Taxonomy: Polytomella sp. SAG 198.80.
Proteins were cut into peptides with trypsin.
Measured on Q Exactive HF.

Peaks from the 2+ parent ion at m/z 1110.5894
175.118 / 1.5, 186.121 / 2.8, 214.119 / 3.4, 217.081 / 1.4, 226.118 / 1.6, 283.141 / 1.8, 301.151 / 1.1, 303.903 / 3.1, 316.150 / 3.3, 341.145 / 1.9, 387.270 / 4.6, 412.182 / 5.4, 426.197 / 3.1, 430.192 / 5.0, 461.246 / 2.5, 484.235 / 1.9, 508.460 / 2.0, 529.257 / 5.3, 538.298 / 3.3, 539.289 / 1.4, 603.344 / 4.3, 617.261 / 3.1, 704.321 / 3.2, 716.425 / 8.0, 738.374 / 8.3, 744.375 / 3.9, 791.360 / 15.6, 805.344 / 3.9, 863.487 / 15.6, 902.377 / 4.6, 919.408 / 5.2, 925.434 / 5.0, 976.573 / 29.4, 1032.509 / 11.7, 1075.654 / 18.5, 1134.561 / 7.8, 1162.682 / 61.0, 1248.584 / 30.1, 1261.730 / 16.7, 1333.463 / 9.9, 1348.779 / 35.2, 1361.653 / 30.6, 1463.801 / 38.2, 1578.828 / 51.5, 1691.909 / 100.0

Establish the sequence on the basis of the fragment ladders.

Since the precursor at m/z 1110.5894 has charge 2+, its neutral mass is 2219.164 Da.

The y-ion series, read from the C-terminus, with a start of 19.018 (water plus a proton):
y1 175.118: +156.100 = R
y3 387.270: +212.152 = a gap that may be L/I + V (this step gives no order)
y5 603.344: +216.074 = a gap that may be D + T, or E + S (this step gives no order)
y6 716.425: +113.081 = L/I
y7 863.487: +147.062 = F
y8 976.573: +113.086 = L/I
y9 1075.654: +99.081 = V
y10 1162.682: +87.028 = S
y(n) 1348.779: +186.097 = a gap that may be W, or S + V (this step gives no order)
y(n) 1463.801: +115.022 = D
y(n) 1578.828: +115.027 = D
y(n) 1691.909: +113.081 = L/I
Taking the last y ion from MH+ leaves 528.26 = a gap of unknown composition

In the b series, reading runs from the N-terminus and begins at a proton (1.007):
b2 214.119: +213.112 = a gap that may be G + R, or N + V (this step gives no order)
b3 301.151: +87.032 = S
b4 430.192: +129.041 = E
b5 529.257: +99.065 = V

These singly charged ions give only part of the sequence: {213.112}SEVLDD{186.097}SVLFL{216.074}{212.152}R. Read L as L or I.

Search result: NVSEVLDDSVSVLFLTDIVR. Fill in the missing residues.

NV accounts for the 213.112 gap (calc. 213.111).
SV accounts for the 186.097 gap (calc. 186.100).
TD accounts for the 216.074 gap (calc. 216.075).
IV accounts for the 212.152 gap (calc. 212.152).
Calculated mass 2219.169 Da; observed 2219.164 Da.

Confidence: 0.99
Annotation: y1 at 175.118, a2 at 186.121, b2 at 214.119, internal SE at 217.081, b3-H2O at 283.141, b3 at 301.151, internal VSE at 316.150, y3 at 387.270, b4-H2O at 412.182, b4 at 430.192, b5 at 529.257, y5 at 603.344, y6 at 716.425, y7 at 863.487, y8 at 976.573, y9 at 1075.654, y10 at 1162.682, y11 at 1261.730, y12 at 1348.779, y13 at 1463.801, y14 at 1578.828, y15 at 1691.909